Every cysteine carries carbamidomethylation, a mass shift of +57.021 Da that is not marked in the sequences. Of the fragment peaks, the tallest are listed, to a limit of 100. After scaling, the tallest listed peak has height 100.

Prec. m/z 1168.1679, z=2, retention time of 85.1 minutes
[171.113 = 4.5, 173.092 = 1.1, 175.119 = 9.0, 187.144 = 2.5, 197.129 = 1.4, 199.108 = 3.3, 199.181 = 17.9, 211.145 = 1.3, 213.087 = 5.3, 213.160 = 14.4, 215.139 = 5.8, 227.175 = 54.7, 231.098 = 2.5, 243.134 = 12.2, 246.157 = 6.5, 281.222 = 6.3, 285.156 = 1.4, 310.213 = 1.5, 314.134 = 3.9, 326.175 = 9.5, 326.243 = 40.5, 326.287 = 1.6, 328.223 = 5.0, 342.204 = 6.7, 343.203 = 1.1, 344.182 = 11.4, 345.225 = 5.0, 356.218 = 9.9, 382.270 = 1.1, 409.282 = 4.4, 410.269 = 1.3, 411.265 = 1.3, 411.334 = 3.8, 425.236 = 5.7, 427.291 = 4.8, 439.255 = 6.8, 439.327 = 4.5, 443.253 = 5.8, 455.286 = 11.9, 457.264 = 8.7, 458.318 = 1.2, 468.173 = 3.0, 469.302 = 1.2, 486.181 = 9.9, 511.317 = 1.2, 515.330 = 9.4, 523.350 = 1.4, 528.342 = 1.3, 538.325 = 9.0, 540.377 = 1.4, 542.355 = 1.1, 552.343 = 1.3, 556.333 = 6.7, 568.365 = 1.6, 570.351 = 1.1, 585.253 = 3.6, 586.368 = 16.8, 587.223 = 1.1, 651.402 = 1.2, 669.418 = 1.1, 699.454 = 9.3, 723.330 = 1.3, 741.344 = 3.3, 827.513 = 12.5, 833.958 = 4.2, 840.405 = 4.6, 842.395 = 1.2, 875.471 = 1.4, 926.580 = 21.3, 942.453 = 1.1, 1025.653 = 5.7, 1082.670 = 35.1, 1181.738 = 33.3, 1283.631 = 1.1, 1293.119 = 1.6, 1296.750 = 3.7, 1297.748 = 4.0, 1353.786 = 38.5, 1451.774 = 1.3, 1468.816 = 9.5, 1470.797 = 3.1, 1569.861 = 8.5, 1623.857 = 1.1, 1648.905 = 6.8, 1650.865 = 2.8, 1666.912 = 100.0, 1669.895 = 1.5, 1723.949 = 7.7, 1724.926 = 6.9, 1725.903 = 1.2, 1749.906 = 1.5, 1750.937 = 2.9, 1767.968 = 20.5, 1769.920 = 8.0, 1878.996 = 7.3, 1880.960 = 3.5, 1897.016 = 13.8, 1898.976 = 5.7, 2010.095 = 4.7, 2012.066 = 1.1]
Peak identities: y1 = 175.119; y2 = 246.157; y3 = 345.225; y5 = 515.330; y6 = 586.368; y7 = 699.454; y8 = 827.513; y9 = 926.580; y10 = 1025.653; y11 = 1082.670; y12 = 1181.738; y13 = 1296.750; y14 = 1353.786; y17 = 1666.912; y17^2 = 833.958; y18 = 1767.968; y19 = 1897.016; y20 = 2010.095; b2 = 227.175; b3 = 326.243; b4 = 439.327; b5 = 568.365; b6 = 669.418; y17-H2O = 1648.905; y18-NH3 = 1750.937; y18-H2O^2 = 875.471; y19-H2O = 1878.996; b6-H2O = 651.402; a2 = 199.181; a4 = 411.334; a5 = 540.377; internal-GL = 171.113; internal-ET-H2O = 213.087; internal-IV = 213.160; internal-IE-CO = 215.139; internal-ET = 231.098; internal-IE = 243.134; internal-P[Oxidation]AE = 314.134; internal-VIE = 342.204; internal-IET = 344.182; internal-VIET = 443.253; internal-IVIE = 455.286; internal-P[Oxidation]AEGD = 486.181; internal-P[Oxidation]AEGDV = 585.253; y13+i = 1297.748
Top candidate: LIVIETP[Oxidation]AEGDVGVVQIAGLVAR (0.40)

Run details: The sample derives from Hyphomicrobium sp. MC8b. Sample conditions: strain: MC8b; material: cells; medium: mineral minimal medium; time: exponential phase; genome: PRJEB40967. Proteolysis: trypsin. What were the spectra measured on? Q Exactive HF.